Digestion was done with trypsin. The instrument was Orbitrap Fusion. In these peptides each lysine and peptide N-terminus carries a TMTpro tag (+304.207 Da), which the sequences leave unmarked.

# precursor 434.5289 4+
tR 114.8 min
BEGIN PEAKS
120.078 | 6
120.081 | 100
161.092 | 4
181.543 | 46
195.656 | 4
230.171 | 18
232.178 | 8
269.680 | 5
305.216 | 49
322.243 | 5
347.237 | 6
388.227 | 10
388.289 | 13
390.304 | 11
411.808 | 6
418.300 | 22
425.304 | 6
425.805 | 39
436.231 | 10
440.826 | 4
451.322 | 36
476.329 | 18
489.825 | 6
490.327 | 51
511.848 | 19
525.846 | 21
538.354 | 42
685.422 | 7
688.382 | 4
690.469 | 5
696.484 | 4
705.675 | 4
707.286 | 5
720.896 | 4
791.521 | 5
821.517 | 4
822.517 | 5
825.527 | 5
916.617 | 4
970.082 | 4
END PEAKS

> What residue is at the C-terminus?
K, lysine.

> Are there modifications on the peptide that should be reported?
No, nothing to report.

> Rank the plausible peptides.
LKEAFSK - 99%

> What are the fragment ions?
451.322 = y1+; 538.354 = y2+; 269.680 = y2++; 685.422 = y3+; 418.300 = b1+; 425.805 = b2++; 490.327 = b3++; 525.846 = b4++; 390.304 = a1+; 120.081 = imm. F; 305.216 = tag ion

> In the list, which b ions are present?
b1, b2, b3 and b4.

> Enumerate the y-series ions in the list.
y1, y2 and y3.

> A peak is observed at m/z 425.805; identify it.
The ion b2++ gives the peak at m/z 425.805; it corresponds to the first 2 residues (LK), charge 2+.

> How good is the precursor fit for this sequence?
Computed m/z 434.5288, giving +0.2 ppm error.